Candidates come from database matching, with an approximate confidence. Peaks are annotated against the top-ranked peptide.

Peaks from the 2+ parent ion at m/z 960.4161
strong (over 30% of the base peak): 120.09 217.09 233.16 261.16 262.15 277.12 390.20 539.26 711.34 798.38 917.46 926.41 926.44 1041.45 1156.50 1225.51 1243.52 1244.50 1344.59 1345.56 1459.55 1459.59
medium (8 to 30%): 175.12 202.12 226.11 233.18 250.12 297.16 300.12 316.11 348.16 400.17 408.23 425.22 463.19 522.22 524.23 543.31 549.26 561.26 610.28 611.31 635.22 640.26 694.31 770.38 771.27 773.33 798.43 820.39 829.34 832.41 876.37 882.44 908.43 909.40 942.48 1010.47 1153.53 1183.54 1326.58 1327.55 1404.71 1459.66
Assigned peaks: 175.12 y1+, 262.15 y2+, 425.22 y3+, 539.26 y4+, 610.28 y5+, 711.34 y6+, 798.38 y7+, 926.44 y8+, 1041.45 y9+, 1156.50 y10+, 1243.52 y11+, 1344.59 y12+, 1459.59 y13+, 261.16 b2+, 390.20 b3+, 694.31 y6-NH3+, 908.43 y8-H2O+, 909.40 y8-NH3+, 1225.51 y11-H2O+, 1326.58 y12-H2O+, 1327.55 y12-NH3+, 233.16 a2+, 277.12 internal FE
Sequence: IFEADTSDDQSTANYSR - 0.99
Formula: C79H118N22O34 | Error: -0.2 ppm | Cleavages seen: 15 of 16 | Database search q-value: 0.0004 | Precursor neutral mass: 1918.818 Da | Order not shown by the fragments: I1-F2

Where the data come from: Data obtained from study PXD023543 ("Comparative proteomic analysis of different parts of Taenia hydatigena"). Derived from Taenia hydatigena. Protein digestion was performed with trypsin. MS used: TripleTOF 5600.